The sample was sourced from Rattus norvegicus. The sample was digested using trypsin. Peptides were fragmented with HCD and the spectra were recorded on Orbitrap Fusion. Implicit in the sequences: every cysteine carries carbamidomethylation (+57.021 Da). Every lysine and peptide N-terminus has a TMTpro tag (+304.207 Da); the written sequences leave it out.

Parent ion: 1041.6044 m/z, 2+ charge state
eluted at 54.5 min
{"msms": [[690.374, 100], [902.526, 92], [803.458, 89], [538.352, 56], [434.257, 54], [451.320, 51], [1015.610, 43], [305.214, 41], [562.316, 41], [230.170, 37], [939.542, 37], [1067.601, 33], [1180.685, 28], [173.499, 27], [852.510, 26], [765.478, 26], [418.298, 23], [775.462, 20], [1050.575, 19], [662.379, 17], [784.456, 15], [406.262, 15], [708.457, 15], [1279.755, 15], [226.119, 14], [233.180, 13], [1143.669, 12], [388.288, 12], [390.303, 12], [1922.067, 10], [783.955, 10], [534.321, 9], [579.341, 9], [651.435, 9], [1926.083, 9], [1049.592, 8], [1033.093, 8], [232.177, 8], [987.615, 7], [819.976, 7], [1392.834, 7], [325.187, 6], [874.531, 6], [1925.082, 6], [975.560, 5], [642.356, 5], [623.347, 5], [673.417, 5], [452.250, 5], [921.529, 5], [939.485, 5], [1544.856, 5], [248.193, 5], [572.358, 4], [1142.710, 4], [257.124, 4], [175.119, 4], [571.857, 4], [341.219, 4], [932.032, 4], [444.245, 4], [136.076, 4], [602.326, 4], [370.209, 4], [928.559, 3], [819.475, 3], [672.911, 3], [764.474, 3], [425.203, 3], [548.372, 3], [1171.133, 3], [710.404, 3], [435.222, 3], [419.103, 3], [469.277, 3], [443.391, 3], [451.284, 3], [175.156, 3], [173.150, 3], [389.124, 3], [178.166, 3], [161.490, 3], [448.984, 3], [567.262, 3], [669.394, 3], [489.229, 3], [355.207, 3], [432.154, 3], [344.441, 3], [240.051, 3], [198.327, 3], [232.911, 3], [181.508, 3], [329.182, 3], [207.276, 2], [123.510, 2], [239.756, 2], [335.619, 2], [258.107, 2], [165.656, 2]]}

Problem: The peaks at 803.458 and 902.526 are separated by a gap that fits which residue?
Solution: Taking the difference yields 99.068, in agreement with valine (V), residue mass 99.068.

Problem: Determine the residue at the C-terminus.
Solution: That is lysine (K).

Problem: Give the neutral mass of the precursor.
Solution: 2081.194 Da; that is (m/z − 1.00728) times 2.

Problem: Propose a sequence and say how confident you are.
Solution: EQQIVIQSSGGLSK
Match probability: 99%

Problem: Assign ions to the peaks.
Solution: {"451.320": "y1", "538.352": "y2", "651.435": "y3", "708.457": "y4", "765.478": "y5", "852.510": "y6", "939.542": "y7", "1067.601": "y8", "1180.685": "y9", "1279.755": "y10", "1392.834": "y11", "434.257": "b1", "562.316": "b2", "690.374": "b3", "803.458": "b4", "902.526": "b5", "1015.610": "b6", "1143.669": "b7", "1544.856": "b12", "921.529": "y7-H2O", "1049.592": "y8-H2O", "1050.575": "y8-NH3", "406.262": "a1", "534.321": "a2", "662.379": "a3", "775.462": "a4", "874.531": "a5", "987.615": "a6", "1033.093": "prec-NH3²⁺", "257.124": "int. QQ", "329.182": "int. IQS", "341.219": "int. QIV", "370.209": "int. QQI", "469.277": "int. QQIV", "305.214": "intact tag"}

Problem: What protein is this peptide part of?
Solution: Stress-70 protein, mitochondrial (Hspa9, P48721), residues 542 to 555.

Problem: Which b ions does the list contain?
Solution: b1, b2, b3, b4, b5, b6, b7 and b12.

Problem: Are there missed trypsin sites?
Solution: No missed cleavages.